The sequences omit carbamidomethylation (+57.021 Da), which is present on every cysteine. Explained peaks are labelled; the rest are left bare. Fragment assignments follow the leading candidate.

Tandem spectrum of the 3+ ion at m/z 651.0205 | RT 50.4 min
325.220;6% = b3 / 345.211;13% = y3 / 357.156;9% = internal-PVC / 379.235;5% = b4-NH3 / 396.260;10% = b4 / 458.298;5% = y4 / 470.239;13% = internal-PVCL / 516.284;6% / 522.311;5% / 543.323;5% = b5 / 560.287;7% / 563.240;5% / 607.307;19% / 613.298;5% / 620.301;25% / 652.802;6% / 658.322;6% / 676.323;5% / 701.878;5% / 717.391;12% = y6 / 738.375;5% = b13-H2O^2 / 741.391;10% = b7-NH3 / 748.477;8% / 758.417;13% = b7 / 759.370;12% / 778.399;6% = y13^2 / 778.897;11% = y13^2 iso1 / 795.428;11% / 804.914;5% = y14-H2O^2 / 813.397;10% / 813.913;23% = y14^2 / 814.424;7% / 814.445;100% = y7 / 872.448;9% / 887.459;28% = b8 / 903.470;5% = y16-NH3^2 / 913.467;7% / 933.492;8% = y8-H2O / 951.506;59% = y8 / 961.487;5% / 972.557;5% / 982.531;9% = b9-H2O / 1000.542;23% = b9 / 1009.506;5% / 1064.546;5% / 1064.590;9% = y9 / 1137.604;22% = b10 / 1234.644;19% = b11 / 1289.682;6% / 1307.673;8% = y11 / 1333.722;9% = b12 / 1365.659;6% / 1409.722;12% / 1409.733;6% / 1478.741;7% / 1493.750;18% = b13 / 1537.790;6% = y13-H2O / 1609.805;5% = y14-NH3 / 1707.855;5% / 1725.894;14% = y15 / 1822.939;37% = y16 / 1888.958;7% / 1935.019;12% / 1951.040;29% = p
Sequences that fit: {"KPVAFTNEIHPVCLPTK": "99%"}
PTMs: only the fixed ones | Chemical formula: C89H143N23O24S | Precursor error: -0.0 ppm | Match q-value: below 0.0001 | Precursor neutral mass: 1950.040 Da

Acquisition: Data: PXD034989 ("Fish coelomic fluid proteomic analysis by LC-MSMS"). Protease for the digest: trypsin. MS used: timsTOF Pro.